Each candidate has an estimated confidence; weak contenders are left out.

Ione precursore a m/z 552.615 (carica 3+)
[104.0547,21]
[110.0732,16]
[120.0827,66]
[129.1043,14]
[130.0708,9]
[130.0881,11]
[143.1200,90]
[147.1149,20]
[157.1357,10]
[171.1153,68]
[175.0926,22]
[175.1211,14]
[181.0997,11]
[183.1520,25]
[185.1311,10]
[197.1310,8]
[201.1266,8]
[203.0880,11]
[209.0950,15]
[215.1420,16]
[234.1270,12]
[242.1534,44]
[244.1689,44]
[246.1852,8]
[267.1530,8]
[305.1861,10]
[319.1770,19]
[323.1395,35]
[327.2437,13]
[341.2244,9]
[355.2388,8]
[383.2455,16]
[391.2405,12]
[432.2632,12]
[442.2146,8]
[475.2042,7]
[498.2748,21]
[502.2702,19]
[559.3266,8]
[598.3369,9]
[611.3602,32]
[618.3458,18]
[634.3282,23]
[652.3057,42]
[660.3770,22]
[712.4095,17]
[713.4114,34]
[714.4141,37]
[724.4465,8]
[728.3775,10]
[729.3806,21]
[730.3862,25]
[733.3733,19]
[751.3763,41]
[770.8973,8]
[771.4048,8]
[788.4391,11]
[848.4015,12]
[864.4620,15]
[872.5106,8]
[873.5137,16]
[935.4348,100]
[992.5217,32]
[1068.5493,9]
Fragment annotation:
y1 +K	147.1149
y2 +V	246.1852
y3 +H	383.2455
y4 +N(+0.98)	498.2748
y5 +L	611.3602
y6 +I	724.4465
y9 +DND	1068.5493
b2 +MA	203.0880
b5 +GNT	475.2042
y1-H2O	129.1043
y1-NH3	130.0881
a2	175.0926
M immonium	104.0547
H immonium	110.0732
Assignment: MAGNTLDNDILN(+0.98)HVK
Chance of being right: 90%
Modified residues: deamidation on N12
Formula: C69H114N20O25S
Intensity explained: 16%
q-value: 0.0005
Species: Brochothrix thermosphacta

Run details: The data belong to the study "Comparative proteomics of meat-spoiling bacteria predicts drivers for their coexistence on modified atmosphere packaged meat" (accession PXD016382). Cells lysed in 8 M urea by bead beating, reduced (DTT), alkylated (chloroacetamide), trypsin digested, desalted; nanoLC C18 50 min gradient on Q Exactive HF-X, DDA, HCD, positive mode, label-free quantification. Conditions of this sample: material: bacterial cells; medium: meat simulation medium; time: exponential growth phase. The digestion used trypsin. Acquisition: HCD on Q Exactive HF-X.